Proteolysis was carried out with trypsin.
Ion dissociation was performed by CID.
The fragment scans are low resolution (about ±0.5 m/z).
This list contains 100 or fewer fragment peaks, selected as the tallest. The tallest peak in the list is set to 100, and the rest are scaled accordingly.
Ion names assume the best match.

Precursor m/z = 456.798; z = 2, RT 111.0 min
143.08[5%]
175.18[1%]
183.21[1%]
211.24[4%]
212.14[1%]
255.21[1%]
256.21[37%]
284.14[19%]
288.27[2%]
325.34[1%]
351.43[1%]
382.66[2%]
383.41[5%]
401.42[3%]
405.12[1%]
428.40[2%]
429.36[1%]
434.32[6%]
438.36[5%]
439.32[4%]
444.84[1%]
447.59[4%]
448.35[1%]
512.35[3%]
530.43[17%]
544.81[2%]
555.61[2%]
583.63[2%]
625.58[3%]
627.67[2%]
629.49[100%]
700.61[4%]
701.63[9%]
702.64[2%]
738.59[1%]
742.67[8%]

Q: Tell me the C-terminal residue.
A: Arginine (R)

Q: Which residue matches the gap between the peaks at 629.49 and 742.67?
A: The residue matching the gap of 113.18 is leucine or isoleucine (L/I), residue mass 113.08.

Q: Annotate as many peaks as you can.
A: y(5) at 629.49 | a(2) at 256.21 | b(2) at 284.14 | y(4) at 530.43 | y(6) at 742.67 | a(1) at 143.08 | b(5) at 625.58 | y(3) at 401.42 | b(4) at 512.35 | y(2) at 288.27 | y(1) at 175.18 | b(6) at 738.59

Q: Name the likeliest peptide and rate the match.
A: (+57.02)-LLVELIR
P(correct): 85%